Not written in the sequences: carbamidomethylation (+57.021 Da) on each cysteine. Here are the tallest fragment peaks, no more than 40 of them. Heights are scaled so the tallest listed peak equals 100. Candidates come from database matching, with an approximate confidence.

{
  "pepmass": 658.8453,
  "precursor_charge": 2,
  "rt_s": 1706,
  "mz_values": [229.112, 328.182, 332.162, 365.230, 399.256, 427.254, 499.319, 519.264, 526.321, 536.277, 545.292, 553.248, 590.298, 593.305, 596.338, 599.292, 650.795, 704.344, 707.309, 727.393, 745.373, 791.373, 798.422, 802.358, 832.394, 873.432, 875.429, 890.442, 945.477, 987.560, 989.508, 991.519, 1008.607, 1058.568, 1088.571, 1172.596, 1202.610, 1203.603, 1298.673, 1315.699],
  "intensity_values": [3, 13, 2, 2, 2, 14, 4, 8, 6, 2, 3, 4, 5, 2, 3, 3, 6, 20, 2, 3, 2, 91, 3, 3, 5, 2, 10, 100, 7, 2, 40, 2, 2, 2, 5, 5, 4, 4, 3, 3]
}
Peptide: LDVVVSNAGWTR, probability 99%
PTMs: none; Elemental formula: C58H93N17O18; Theoretical neutral mass: 1315.6884 Da; Explained intensity: 80%; Bonds covered: 8 of 11; Organism: Periconia digitata; Residues the ladder does not order: G9-R12
Annotated peaks: 519.264: y4+; 590.298: y5+; 704.344: y6+; 791.373: y7+; 890.442: y8+; 989.508: y9+; 1088.571: y10+; 1203.603: y11+; 229.112: b2+; 328.182: b3+; 427.254: b4+; 526.321: b5+; 727.393: b7+; 798.422: b8+; 536.277: y10-NH3++; 593.305: y11-H2O++; 399.256: a4+

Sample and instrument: Source organism: Periconia digitata. Conditions of this sample: strain: Y3 (CNCM I-4278); material: mycelium. The protein sample was treated with trypsin for digestion. Instrument = timsTOF Pro.